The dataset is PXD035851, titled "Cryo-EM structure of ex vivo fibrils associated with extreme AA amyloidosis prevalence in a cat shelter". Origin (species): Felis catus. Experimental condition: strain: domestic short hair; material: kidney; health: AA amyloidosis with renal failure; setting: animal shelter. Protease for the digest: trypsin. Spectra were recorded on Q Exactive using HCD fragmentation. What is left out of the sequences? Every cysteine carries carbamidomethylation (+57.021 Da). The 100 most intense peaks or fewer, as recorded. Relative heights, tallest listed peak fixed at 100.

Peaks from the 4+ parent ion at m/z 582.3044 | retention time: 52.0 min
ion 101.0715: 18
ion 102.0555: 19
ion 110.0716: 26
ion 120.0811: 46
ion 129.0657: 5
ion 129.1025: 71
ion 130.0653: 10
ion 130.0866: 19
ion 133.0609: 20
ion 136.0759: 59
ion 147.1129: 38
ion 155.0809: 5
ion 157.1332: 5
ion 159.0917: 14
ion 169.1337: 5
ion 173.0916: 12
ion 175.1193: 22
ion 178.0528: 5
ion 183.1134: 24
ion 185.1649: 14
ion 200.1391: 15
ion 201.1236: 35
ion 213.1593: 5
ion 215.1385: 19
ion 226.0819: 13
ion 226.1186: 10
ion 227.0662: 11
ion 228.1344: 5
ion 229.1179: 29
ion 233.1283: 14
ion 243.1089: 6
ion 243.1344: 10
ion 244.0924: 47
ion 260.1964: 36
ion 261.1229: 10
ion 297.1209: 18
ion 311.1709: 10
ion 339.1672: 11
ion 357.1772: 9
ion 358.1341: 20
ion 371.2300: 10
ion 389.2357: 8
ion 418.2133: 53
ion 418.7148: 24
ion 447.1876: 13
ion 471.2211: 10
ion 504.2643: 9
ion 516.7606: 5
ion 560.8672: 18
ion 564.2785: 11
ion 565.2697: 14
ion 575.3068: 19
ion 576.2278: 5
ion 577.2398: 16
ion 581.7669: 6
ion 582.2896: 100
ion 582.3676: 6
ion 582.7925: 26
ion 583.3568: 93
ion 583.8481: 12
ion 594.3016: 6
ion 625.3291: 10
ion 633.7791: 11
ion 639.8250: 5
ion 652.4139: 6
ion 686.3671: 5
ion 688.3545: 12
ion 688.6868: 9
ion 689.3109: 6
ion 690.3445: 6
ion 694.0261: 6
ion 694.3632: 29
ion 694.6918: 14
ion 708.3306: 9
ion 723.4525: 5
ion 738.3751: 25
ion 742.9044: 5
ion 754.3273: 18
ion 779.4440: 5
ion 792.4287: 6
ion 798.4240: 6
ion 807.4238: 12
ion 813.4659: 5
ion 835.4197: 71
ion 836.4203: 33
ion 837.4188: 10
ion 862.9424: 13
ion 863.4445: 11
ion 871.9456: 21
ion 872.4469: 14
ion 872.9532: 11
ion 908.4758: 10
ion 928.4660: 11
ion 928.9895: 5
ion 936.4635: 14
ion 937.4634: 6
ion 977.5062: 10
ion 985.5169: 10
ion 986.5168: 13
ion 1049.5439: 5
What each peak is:
101.07 → imm. Q
102.06 → imm. E
110.07 → imm. H
129.10 → y1-H2O
130.09 → y1-NH3
136.08 → imm. Y
147.11 → y1
200.14 → internal-NI-CO
201.12 → a2
215.14 → internal-LT
228.13 → internal-NI
229.12 → b2
233.13 → internal-PY-CO
243.11 → internal-QN
243.13 → internal-IE
244.09 → internal-DQ
260.20 → y2
261.12 → internal-PY
339.17 → b3-H2O
357.18 → b3
358.13 → internal-DQN
371.23 → y3-H2O
389.24 → y3
418.21 → y7²⁺
418.71 → y7²⁺ 13C
447.19 → internal-PYAD
471.22 → b4
504.26 → y4
516.76 → y9-NH3²⁺
575.31 → y5
576.23 → internal-PYADE
686.37 → y12²⁺
689.31 → internal-PYADEL
738.38 → y6
742.90 → y13²⁺
798.42 → y14-H2O²⁺
807.42 → y14²⁺
835.42 → y7
836.42 → y7 13C
837.42 → y7 13C2
862.94 → y15-H2O²⁺
863.44 → y15-H2O²⁺ 13C
871.95 → y15²⁺
872.45 → y15²⁺ 13C
872.95 → y15²⁺ 13C2
936.46 → y8
937.46 → y8 13C
985.52 → y17²⁺
1049.54 → y9
Proposed peptide: IDQNIEELKGHLTPYADELK
Estimated confidence: confident
Molecular formula: C103H164N26O35; Calculated monoisotopic mass: 2325.1852 Da; From protein: Apolipoprotein A-IV (APOA4, M3W955); Position in protein: 190-209; Organism: Felis catus; Neutral mass: 2325.188 Da